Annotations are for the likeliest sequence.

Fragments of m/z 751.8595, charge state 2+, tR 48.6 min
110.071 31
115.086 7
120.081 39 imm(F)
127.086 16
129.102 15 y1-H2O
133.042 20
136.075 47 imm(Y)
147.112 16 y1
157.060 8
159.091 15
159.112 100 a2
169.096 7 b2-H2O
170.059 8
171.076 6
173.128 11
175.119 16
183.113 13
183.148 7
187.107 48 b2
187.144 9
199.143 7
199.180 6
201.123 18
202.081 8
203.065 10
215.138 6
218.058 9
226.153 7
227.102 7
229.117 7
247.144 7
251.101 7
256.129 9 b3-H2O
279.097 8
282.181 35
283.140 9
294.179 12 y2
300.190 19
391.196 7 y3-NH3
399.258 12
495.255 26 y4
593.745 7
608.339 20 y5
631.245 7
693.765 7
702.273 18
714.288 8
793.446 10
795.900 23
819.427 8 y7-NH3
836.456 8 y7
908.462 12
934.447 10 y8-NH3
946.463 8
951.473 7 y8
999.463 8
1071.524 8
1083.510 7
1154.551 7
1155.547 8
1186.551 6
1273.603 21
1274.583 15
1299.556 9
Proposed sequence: SVSDYDGK(carb)LSNFK (highly likely)
PTMs: carbamylation on K8 | Elemental formula: C65H99N17O24 | Error: -0.3 ppm | Cleavages seen: 7 of 12 | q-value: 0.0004 | Source protein: Protein disulfide-isomerase (P4HB, P07237) | Residues the ladder does not order: S1-V2, S3-Y5, G7-K8, S10-N11

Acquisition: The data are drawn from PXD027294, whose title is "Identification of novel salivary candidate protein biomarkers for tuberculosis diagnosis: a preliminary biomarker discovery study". The sample material stems from Homo sapiens. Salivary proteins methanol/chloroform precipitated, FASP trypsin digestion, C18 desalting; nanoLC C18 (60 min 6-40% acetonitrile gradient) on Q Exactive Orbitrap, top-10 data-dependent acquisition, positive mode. Recorded for this sample: material: saliva. Digest: trypsin. Data were collected with HCD fragmentation on Q Exactive.